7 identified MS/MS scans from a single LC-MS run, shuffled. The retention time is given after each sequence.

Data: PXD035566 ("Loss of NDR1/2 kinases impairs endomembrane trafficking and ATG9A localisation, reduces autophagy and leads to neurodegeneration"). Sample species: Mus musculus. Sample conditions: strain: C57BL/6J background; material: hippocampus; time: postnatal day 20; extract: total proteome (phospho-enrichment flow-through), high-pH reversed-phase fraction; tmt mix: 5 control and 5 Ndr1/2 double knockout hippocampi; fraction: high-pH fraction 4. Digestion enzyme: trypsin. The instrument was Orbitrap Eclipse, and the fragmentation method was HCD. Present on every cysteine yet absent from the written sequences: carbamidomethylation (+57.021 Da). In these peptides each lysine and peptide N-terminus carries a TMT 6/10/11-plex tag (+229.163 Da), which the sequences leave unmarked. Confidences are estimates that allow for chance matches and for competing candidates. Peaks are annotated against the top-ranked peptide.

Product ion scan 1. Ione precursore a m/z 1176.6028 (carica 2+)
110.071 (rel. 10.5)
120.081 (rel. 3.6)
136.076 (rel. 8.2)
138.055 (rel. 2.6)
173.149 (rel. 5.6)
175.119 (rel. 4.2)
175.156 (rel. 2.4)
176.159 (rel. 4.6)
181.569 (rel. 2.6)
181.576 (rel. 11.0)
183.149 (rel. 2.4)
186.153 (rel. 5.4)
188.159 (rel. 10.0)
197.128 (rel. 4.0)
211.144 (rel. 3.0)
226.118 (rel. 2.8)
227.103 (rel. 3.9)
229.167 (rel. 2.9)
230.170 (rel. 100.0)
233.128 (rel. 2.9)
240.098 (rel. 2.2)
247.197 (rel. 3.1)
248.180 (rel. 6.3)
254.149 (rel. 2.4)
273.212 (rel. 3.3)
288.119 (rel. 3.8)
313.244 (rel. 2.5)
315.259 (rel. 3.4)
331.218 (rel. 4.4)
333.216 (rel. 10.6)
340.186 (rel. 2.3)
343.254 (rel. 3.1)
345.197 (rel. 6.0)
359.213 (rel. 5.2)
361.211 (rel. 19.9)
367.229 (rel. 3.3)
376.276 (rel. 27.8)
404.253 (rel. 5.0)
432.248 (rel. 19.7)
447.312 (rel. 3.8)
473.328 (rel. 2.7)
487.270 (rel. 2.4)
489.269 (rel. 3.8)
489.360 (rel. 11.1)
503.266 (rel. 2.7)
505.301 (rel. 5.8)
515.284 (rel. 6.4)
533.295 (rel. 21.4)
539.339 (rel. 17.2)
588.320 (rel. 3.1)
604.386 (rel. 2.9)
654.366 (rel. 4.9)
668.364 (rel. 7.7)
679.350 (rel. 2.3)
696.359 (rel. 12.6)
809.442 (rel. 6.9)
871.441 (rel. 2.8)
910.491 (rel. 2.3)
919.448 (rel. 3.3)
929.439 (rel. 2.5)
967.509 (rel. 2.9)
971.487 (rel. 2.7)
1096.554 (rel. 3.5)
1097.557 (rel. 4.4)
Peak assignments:
  376.276 y1 +K
  539.339 y2 +Y
  654.366 y3 +D
  971.487 y6 +TSE
  361.211 b1 +M
  432.248 b2 +A
  533.295 b3 +T
  696.359 b4 +Y
  809.442 b5 +L
  910.491 b6 +T
  967.509 b7 +G
  1096.554 b8 +E
  515.284 b3-H2O
  333.216 a1
  404.253 a2
  505.301 a3
  668.364 a4
  288.119 int(TGE)
  136.076 Imm-Y
  230.170 whole tag
  1097.557 b8 13C
First choice: MATYLTGELTATSEDYK (confidence 0.99)
tR = 125.5 min

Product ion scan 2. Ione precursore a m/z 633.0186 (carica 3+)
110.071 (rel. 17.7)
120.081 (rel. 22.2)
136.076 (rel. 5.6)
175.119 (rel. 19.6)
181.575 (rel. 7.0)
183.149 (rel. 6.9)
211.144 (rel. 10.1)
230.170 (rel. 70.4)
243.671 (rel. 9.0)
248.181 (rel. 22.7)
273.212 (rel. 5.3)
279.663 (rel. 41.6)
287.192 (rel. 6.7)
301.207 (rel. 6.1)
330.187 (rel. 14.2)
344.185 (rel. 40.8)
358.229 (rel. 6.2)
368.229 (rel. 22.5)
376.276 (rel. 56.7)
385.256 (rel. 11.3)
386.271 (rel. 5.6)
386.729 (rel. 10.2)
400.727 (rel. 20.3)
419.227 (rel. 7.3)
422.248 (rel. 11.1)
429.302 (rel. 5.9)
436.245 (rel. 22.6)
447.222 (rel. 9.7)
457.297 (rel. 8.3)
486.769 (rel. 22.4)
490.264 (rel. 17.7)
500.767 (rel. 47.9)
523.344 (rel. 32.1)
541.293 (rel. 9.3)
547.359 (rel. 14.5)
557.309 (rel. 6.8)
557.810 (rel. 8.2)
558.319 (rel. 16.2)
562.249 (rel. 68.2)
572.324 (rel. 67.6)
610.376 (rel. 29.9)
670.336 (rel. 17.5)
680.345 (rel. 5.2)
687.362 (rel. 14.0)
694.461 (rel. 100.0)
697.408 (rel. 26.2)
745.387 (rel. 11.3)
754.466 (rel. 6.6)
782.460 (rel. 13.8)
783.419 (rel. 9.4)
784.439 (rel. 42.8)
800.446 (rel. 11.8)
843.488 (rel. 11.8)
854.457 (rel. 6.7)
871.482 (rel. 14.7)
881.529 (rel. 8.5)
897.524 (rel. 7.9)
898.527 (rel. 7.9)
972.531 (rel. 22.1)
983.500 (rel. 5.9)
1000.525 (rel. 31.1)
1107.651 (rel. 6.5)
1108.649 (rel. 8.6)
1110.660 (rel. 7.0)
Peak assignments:
  376.276 y1 +K
  523.344 y2 +F
  610.376 y3 +S
  697.408 y4 +S
  784.439 y5 +S
  897.524 y6 +L
  386.271 b1 +R
  558.319 b3 +GD
  279.663 b3++
  687.362 b4 +E
  344.185 b4++
  800.446 b5 +L
  400.727 b5++
  871.482 b6 +A
  436.245 b6++
  1000.525 b7 +E
  500.767 b7++
  557.309 b8++ +L
  541.293 b3-NH3
  670.336 b4-NH3
  783.419 b5-NH3
  854.457 b6-NH3
  983.500 b7-NH3
  843.488 a6
  972.531 a7
  120.081 Imm-F
  230.170 whole tag
  557.810 b8++ 13C
  898.527 y6 13C
First choice: RGDELAELSSSFK (confidence 0.99)
Likely also present: AGVDPLVPLR, charge 2, m/z 633.39; its peaks: y1 175.119, b2 358.229, y3 385.256, b3 457.297, b4 572.324, y6 694.461, b6 782.460, b7 881.529
tR = 90.4 min

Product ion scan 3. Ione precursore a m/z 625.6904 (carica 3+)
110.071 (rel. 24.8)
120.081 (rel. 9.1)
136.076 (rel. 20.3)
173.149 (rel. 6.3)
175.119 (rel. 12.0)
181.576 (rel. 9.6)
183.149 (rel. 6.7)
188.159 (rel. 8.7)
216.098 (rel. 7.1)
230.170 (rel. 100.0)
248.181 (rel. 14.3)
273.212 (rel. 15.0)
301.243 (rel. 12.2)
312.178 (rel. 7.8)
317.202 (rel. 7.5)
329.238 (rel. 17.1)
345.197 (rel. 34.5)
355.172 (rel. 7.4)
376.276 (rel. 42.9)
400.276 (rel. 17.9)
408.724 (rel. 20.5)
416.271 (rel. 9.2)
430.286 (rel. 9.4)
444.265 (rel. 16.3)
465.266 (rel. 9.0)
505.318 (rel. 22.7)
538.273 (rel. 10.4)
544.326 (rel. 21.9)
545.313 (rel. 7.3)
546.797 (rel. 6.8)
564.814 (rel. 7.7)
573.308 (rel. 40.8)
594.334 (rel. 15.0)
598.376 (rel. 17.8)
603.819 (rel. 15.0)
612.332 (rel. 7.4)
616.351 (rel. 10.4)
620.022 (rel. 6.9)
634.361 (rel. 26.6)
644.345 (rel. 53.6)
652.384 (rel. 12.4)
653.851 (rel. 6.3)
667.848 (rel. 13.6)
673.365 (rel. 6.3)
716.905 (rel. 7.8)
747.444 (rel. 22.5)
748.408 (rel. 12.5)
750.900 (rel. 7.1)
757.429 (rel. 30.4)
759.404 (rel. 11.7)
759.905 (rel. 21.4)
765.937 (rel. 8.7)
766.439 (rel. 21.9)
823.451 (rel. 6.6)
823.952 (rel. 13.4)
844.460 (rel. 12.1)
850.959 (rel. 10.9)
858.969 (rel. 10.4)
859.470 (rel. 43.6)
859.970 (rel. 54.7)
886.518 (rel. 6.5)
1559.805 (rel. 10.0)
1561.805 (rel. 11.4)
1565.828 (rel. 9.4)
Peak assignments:
  376.276 y1 +K
  505.318 y2 +E
  634.361 y3 +E
  747.444 y4 +L
  765.937 y11++
  345.197 b1 +D
  444.265 b2 +V
  573.308 b3 +E
  644.345 b4 +A
  757.429 b5 +L
  844.460 b6 +S
  564.814 b8++ +QR
  616.351 y3-H2O
  886.518 y5-NH3
  317.202 a1
  416.271 a2
  545.313 a3
  620.022 p-NH3+++
  230.170 whole tag
First choice: DVEALSQRLEEK (confidence 0.99)
tR = 83.0 min

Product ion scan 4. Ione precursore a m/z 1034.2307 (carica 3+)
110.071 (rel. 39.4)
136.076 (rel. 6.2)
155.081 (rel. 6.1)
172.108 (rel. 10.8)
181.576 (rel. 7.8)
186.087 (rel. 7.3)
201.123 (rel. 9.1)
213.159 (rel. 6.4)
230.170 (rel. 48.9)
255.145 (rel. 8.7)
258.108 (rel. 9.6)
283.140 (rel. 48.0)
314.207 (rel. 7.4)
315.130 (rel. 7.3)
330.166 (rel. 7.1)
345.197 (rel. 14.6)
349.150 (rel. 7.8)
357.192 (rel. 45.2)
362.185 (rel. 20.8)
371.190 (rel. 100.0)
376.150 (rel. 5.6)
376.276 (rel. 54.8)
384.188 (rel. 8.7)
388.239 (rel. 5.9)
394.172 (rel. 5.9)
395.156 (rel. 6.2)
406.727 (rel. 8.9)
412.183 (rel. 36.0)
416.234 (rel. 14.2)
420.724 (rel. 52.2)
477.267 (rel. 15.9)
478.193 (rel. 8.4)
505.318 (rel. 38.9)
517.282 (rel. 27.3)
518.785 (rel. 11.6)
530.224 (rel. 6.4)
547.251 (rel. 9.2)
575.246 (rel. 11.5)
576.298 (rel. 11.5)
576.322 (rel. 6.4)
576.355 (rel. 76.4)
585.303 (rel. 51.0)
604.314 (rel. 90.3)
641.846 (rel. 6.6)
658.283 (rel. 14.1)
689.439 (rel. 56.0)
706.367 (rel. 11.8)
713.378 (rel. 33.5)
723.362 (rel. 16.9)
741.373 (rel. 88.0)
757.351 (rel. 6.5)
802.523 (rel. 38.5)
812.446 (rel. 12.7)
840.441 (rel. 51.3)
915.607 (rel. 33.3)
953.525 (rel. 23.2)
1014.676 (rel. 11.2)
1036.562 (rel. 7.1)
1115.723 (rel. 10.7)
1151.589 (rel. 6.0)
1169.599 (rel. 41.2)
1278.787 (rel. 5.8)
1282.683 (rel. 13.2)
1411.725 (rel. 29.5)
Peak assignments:
  376.276 y1 +K
  505.318 y2 +E
  576.355 y3 +A
  689.439 y4 +I
  802.523 y5 +L
  915.607 y6 +L
  1014.676 y7 +V
  1115.723 y8 +T
  1278.787 y9 +Y
  345.197 b1 +D
  416.234 b2 +A
  517.282 b3 +T
  604.314 b4 +S
  741.373 b5 +H
  371.190 b5++
  840.441 b6 +V
  420.724 b6++
  953.525 b7 +L
  477.267 b7++
  1169.599 b9 +TD
  585.303 b9++
  1282.683 b10 +L
  641.846 b10++
  1411.725 b11 +E
  706.367 b11++
  723.362 b5-H2O
  362.185 b5-H2O++
  1036.562 b8-H2O
  518.785 b8-H2O++
  1151.589 b9-H2O
  576.298 b9-H2O++
  388.239 a2
  576.322 a4
  713.378 a5
  812.446 a6
  155.081 int(PG)
  186.087 int(GQ)
  201.123 int(TV)
  213.159 int(VL)
  258.108 int(QE)
  283.140 int(PGQ)
  314.207 int(VLT)
  315.130 int(GQE)
  330.166 int(LTD)
  412.183 int(EPGQ)
  478.193 int(GQEY)
  575.246 int(PGQEY)
  110.071 Imm-H
  136.076 Imm-Y
  230.170 whole tag
First choice: DATSHVLTDLEPGQEYTVLLIAEK (confidence 0.99)
tR = 141.8 min

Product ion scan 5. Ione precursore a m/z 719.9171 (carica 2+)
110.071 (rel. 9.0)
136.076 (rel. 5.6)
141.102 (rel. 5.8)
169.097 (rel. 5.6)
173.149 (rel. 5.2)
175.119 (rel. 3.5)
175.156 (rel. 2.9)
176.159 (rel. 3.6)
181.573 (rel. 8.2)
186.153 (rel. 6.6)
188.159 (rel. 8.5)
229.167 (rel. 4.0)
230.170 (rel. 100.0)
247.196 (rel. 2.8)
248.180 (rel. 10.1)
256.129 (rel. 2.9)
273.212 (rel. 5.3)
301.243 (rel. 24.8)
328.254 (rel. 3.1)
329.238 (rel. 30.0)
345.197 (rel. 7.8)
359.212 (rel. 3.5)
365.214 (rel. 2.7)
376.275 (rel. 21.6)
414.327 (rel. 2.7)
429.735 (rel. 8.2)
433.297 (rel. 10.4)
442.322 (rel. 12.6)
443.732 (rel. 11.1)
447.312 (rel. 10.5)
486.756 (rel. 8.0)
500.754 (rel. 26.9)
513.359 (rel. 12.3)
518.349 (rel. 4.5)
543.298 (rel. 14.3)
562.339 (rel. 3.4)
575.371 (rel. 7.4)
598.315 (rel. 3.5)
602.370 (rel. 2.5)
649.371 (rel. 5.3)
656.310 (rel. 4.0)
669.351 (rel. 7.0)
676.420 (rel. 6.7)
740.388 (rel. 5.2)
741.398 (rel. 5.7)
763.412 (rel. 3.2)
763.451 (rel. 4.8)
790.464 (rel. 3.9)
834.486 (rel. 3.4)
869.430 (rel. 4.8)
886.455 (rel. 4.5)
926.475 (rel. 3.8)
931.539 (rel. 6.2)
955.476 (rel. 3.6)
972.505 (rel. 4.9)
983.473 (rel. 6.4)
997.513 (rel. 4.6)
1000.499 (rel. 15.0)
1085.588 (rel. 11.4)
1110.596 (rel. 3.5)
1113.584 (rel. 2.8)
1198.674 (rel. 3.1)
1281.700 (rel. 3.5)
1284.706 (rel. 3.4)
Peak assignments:
  376.275 y1 +K
  433.297 y2 +G
  562.339 y3 +E
  649.371 y4 +S
  763.412 y5 +N
  926.475 y6 +Y
  997.513 y7 +A
  1110.596 y8 +I
  329.238 b1 +V
  442.322 b2 +I
  513.359 b3 +A
  676.420 b4 +Y
  790.464 b5 +N
  301.243 a1
  414.327 a2
  136.076 Imm-Y
  230.170 whole tag
First choice: VIAYNSEGK (confidence 0.99)
tR = 59.2 min

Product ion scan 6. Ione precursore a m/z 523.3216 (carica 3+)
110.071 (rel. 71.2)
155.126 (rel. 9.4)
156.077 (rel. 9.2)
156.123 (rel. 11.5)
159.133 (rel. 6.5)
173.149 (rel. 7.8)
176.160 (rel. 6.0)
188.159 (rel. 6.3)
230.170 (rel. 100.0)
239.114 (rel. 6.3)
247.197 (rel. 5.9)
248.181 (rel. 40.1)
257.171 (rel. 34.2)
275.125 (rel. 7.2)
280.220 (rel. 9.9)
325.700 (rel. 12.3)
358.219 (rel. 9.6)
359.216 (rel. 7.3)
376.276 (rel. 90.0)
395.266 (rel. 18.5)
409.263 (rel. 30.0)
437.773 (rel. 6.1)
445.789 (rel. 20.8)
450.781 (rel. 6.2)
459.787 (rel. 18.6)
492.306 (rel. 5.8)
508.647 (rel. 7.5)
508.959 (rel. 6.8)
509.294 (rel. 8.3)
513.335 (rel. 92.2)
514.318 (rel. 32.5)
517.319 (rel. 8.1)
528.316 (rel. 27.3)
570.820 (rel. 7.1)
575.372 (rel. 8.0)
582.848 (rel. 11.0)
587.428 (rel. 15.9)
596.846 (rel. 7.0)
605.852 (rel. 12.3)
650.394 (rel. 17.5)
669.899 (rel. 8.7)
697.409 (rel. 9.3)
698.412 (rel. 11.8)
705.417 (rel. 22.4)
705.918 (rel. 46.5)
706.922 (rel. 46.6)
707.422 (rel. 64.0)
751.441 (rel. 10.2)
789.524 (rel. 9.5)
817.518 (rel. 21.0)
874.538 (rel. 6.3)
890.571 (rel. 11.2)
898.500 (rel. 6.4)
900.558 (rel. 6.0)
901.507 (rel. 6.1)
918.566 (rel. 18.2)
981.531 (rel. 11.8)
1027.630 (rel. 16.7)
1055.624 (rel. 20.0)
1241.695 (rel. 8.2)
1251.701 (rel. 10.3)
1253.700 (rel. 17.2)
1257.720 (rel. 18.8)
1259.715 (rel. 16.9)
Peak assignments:
  376.276 y1 +K
  513.335 y2 +H
  257.171 y2++
  650.394 y3 +H
  325.700 y3++
  751.441 y4 +T
  981.531 y6 +TE
  587.428 b1 +K
  817.518 b3 +TE
  409.263 b3++
  918.566 b4 +T
  459.787 b4++
  1055.624 b5 +H
  528.316 b5++
  596.846 b6++ +H
  900.558 b4-H2O
  450.781 b4-H2O++
  789.524 a3
  890.571 a4
  1027.630 a5
  517.319 p-H2O+++
  239.114 int(TH)
  275.125 int(HH)
  110.071 Imm-H
  230.170 whole tag
First choice: KTETHHK (confidence 0.99)
tR = 20.8 min

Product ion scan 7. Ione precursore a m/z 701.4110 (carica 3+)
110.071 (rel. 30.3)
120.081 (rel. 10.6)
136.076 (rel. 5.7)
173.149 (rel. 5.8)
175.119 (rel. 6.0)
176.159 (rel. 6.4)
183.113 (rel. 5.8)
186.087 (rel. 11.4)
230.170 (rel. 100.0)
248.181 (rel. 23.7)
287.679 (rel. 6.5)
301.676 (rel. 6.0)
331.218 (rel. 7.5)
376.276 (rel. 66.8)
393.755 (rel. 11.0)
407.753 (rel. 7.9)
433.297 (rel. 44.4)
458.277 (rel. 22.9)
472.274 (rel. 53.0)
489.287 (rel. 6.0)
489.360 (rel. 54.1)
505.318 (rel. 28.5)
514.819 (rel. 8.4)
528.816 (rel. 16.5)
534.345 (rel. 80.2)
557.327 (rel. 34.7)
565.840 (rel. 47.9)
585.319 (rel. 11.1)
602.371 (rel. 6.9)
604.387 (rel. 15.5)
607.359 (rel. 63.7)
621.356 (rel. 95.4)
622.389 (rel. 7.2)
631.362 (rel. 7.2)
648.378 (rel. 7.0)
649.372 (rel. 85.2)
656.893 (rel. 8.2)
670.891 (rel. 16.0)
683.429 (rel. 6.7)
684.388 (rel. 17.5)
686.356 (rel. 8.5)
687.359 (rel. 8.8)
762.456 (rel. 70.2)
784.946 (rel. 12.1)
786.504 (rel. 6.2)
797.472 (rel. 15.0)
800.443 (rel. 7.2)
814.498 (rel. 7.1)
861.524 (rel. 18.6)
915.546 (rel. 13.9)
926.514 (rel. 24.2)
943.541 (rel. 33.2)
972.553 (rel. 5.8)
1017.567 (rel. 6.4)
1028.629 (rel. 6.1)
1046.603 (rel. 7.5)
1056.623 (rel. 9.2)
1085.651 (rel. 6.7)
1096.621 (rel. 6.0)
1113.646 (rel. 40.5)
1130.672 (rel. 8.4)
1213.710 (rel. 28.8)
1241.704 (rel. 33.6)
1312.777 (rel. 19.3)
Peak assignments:
  376.276 y1 +K
  433.297 y2 +G
  534.345 y3 +T
  649.372 y4 +D
  762.456 y5 +L
  861.524 y6 +V
  1046.603 y8 +GQ
  301.676 b3++ +SRE
  814.498 b5 +VL
  407.753 b5++
  943.541 b6 +E
  472.274 b6++
  1056.623 b7 +L
  528.816 b7++
  1113.646 b8 +G
  557.327 b8++
  1241.704 b9 +Q
  621.356 b9++
  670.891 b10++ +V
  784.946 b12++ +LD
  631.362 y4-H2O
  972.553 y7-NH3
  585.319 b3-NH3
  684.388 b4-NH3
  797.472 b5-NH3
  926.514 b6-NH3
  1096.621 b8-NH3
  786.504 a5
  915.546 a6
  1028.629 a7
  1085.651 a8
  1213.710 a9
  186.087 int(GQ)
  230.170 whole tag
First choice: SREVLELGQVLDTGK (confidence 0.99)
tR = 103.2 min